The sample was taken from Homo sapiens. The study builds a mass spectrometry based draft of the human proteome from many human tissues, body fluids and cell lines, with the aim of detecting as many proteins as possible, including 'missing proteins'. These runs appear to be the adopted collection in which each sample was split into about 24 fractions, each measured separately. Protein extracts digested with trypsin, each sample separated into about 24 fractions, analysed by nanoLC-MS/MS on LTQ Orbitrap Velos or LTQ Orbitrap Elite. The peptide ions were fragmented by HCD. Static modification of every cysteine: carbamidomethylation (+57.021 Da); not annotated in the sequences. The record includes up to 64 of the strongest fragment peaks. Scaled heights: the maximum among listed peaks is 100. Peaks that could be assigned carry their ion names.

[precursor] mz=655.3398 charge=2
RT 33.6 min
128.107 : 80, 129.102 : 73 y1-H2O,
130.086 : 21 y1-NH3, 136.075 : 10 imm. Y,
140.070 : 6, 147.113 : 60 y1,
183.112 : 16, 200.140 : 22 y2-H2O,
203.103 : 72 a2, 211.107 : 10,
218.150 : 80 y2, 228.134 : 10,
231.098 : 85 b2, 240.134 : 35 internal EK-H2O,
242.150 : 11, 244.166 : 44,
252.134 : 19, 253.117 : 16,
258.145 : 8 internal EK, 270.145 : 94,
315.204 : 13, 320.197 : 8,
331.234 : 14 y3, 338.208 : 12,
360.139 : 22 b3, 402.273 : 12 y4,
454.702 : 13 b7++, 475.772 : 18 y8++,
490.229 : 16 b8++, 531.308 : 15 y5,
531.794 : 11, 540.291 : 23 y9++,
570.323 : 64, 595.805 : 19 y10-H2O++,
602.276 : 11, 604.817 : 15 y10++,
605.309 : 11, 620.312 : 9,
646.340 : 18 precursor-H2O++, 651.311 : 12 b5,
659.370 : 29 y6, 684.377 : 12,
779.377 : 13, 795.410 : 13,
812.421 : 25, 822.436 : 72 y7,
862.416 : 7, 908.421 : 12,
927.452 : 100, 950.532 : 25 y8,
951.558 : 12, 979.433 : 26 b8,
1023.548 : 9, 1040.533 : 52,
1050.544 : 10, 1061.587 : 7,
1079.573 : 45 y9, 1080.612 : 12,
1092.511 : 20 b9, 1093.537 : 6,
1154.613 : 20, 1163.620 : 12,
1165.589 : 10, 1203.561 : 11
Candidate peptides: {"TEEKYQEALAK": "90%"}
Precursor error: +6.8 ppm
Explained intensity: 53%
Backbone bonds with an ion: 10 of 10
Protein match: Superoxide dismutase [Mn], mitochondrial (SOD2, P04179)
Protein positions: 65-75
Neutral mass: 1308.665 Da
Residues whose order the peaks leave open: none